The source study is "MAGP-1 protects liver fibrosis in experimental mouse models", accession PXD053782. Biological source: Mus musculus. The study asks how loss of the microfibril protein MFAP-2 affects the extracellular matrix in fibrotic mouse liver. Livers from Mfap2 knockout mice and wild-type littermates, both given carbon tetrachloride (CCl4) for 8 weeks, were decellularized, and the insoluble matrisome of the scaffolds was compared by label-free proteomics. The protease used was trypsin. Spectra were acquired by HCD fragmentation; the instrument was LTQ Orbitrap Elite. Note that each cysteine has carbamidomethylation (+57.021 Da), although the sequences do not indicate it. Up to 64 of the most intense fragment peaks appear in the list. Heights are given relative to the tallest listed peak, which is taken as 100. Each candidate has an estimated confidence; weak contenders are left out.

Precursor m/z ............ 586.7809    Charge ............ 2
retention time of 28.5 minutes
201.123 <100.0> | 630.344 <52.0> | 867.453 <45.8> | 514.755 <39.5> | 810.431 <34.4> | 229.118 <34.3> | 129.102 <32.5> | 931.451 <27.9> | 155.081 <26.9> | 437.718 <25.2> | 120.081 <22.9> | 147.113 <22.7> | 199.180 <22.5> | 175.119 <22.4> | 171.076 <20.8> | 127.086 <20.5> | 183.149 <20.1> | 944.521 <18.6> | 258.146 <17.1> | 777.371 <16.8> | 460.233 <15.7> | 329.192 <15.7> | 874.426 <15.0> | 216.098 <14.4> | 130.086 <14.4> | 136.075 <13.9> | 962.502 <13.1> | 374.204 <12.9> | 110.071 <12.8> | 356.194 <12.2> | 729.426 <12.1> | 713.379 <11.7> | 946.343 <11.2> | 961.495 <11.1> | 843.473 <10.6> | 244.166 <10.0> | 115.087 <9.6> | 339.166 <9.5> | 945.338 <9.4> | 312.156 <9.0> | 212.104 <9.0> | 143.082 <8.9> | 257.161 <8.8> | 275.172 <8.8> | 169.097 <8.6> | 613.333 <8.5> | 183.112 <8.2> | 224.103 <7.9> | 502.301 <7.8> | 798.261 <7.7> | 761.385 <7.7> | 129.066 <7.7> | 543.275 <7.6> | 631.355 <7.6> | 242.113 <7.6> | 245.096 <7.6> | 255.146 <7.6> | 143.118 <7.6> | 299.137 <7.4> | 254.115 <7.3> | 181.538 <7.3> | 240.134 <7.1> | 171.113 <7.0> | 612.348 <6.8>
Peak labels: 175.119 is y1 +R, 329.192 is y3 +GP, 460.233 is y4 +M, 630.344 is y6 +GL, 777.371 is y7 +M(+15.99), 874.426 is y8 +P, 437.718 is y8^2, 931.451 is y9 +G, 514.755 is y10^2 +P, 242.113 is b3 +SGP, 299.137 is b4 +G, 255.146 is y2-NH3, 713.379 is y7-CH4SO, 810.431 is y8-CH4SO, 867.453 is y9-CH4SO, 224.103 is b3-H2O, 212.104 is internal-GPG
Best candidate: SGPGPM(+15.99)GLMGPR
Probability correct: 55%
Not ruled out: SGPGP(+15.99)MGLMGPR 40%
Too few site-determining ions to place the modification firmly.
Protein's organism: Mus musculus
Measured neutral mass: 1171.547 Da